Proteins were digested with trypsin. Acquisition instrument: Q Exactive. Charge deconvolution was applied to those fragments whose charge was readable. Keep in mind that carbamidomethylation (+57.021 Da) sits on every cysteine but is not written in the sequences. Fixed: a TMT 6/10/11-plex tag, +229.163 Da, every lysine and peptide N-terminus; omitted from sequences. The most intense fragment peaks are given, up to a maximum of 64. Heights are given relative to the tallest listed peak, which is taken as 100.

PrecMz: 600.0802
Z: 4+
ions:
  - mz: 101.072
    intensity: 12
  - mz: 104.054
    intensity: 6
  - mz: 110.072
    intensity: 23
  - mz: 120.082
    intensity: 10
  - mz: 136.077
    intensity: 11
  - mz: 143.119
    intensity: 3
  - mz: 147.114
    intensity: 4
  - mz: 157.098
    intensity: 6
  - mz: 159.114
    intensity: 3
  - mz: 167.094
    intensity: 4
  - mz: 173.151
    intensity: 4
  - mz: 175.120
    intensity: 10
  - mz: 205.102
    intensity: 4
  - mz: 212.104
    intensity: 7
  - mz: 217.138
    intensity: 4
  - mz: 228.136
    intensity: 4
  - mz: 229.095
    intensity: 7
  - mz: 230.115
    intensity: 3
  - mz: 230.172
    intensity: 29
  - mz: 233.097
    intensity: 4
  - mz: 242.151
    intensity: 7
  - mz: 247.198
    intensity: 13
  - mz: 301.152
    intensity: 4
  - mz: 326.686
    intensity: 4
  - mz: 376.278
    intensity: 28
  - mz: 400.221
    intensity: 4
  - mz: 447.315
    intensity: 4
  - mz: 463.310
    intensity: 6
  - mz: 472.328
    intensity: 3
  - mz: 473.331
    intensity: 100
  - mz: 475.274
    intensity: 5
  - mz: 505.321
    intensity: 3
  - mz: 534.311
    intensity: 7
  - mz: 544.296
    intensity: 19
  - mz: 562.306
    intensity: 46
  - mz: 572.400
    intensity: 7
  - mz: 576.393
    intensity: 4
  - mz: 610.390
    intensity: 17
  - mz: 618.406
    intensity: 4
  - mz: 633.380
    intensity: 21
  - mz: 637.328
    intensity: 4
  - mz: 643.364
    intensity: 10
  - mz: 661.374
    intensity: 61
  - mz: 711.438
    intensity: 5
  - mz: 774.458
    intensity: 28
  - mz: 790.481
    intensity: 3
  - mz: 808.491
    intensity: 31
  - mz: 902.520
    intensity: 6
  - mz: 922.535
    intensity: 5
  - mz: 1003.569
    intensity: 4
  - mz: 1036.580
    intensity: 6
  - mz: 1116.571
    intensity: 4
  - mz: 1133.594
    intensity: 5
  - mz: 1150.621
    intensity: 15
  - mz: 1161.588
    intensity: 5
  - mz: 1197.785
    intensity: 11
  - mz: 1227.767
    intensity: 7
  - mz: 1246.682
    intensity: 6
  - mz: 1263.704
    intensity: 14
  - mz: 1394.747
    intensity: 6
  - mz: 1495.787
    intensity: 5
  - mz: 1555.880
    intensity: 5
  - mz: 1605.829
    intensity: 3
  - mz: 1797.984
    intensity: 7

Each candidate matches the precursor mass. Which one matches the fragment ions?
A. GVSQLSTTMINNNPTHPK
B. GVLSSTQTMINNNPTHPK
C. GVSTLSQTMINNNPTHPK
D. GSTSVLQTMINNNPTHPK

Choice D (GSTSVLQTMINNNPTHPK). The b and y ion matches total 13 for A, 14 for B, 14 for C and 17 for D.

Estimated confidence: firm
Matched peaks: 101.072 (imm(Q)), 104.054 (imm(M)), 110.072 (imm(H)), 205.102 (int TM-CO), 212.104 (int NP), 228.136 (int IN), 229.095 (int NN), 230.115 (int QT), 230.172 (whole tag), 233.097 (int TM), 242.151 (int LQ), 376.278 (y1), 473.331 (y2), 475.274 (b3), 534.311 (a4), 544.296 (b4-H2O), 562.306 (b4), 610.390 (y3), 633.380 (a5), 643.364 (b5-H2O), 661.374 (b5), 711.438 (y4), 774.458 (b6), 790.481 (y5-H2O), 808.491 (y5), 902.520 (b7), 922.535 (y6), 1003.569 (b8), 1036.580 (y7), 1133.594 (y8-NH3), 1150.621 (y8), 1246.682 (y9-NH3), 1263.704 (y9), 1394.747 (y10), 1495.787 (y11), 1605.829 (y12-H2O)